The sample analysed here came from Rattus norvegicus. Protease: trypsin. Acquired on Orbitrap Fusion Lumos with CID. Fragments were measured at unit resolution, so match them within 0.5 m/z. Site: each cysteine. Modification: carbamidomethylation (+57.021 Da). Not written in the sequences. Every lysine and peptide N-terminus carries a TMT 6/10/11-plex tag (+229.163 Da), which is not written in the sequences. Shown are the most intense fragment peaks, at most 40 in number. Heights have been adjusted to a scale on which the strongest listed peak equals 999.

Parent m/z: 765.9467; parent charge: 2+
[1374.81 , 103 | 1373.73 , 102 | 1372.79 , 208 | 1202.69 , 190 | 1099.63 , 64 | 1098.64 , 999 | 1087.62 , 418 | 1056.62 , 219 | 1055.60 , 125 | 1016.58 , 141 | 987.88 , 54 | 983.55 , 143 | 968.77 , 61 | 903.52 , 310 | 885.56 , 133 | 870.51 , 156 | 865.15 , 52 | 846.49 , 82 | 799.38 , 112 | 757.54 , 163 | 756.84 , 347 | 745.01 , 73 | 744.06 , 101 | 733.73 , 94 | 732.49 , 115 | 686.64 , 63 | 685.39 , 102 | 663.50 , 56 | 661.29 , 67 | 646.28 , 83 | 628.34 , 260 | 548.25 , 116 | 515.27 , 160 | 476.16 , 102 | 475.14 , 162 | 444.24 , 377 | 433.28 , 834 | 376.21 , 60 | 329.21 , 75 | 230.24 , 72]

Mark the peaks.
* 376.21 = y1
* 433.28 = y2
* 548.25 = y3
* 661.29 = y4
* 732.49 = y5
* 846.49 = y6
* 903.52 = y7
* 1016.58 = y8
* 1087.62 = y9
* 1202.69 = y10
* 329.21 = b1
* 444.24 = b2
* 515.27 = b3
* 628.34 = b4
* 685.39 = b5
* 799.38 = b6
* 870.51 = b7
* 983.55 = b8
* 1098.64 = b9
* 885.56 = y7-H2O
* 756.84 = parent-H2O²⁺
* 1099.63 = b9+i

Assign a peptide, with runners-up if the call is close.
VDALGNAIDGK (prob. 0.99)

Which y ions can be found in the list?
y1, y2, y3, y4, y5, y6, y7, y8, y9 and y10.

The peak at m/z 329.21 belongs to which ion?
m/z 329.21 is labelled b1, which refers to the first residue (V), charge 1+.